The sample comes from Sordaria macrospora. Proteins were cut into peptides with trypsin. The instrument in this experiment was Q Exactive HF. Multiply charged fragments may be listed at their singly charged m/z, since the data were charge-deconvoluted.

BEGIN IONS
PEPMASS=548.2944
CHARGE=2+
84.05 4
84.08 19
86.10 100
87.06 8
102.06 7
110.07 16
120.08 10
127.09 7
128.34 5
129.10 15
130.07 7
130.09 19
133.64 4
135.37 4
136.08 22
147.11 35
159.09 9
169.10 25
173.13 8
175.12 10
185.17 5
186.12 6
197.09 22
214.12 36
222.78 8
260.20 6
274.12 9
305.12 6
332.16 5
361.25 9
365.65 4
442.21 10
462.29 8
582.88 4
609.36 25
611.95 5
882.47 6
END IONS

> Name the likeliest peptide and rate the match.
VNSWFTTIK
P(correct): 99%

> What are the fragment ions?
[(84.08, "immonium K-NH3"), (86.10, "immonium L/I"), (87.06, "immonium N"), (120.08, "immonium F"), (129.10, "y1-H2O+"), (130.09, "y1-NH3+"), (147.11, "y1+"), (159.09, "immonium W"), (186.12, "a2+"), (197.09, "b2-NH3+"), (214.12, "b2+"), (260.20, "y2+"), (274.12, "int. SW"), (361.25, "y3+"), (462.29, "y4+"), (609.36, "y5+"), (882.47, "y7+")]

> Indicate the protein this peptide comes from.
CUE domain-containing protein (SMACR_06723, A0A8S8ZTC6), residues 238 to 246.

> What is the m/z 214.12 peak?
mz=214.12; ion=b2+; description=the first 2 residues (VN), charge 1+